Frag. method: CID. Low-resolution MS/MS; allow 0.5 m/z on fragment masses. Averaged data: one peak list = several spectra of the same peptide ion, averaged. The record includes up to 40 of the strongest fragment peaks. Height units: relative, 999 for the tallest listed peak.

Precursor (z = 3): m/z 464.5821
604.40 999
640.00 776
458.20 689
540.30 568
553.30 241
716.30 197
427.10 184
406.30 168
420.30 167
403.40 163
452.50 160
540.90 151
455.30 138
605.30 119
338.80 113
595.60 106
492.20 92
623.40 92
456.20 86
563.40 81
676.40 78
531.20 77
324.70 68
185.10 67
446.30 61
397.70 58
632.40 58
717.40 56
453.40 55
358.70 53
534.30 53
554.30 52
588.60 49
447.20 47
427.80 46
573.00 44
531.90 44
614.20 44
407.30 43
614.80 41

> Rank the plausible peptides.
- IAKPEHYFSATK: 0.99

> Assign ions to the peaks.
y4	406.30
y5	553.30
y6	716.30
y8²⁺	492.20
y9²⁺	540.30
y10²⁺	604.40
y10³⁺	403.40
y11²⁺	640.00
b2	185.10
b6	676.40
b6²⁺	338.80
b7²⁺	420.30
b10²⁺	573.00
b11²⁺	623.40
y7²⁺ or y11³⁺	427.10
y4 13C	407.30
y5 13C	554.30
y6 13C	717.40

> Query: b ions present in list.
b2, b6, b7, b10 and b11.

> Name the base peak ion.
Ion: y10²⁺. m/z: 604.40. Corresponds to the last 10 residues (KPEHYFSATK), charge 2+.

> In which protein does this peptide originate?
Pyridoxal kinase PdxY (pdxY, P77150), residues 275 to 286.

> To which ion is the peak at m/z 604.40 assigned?
Ion y10²⁺ is the peak at m/z 604.40: the last 10 residues (KPEHYFSATK), charge 2+.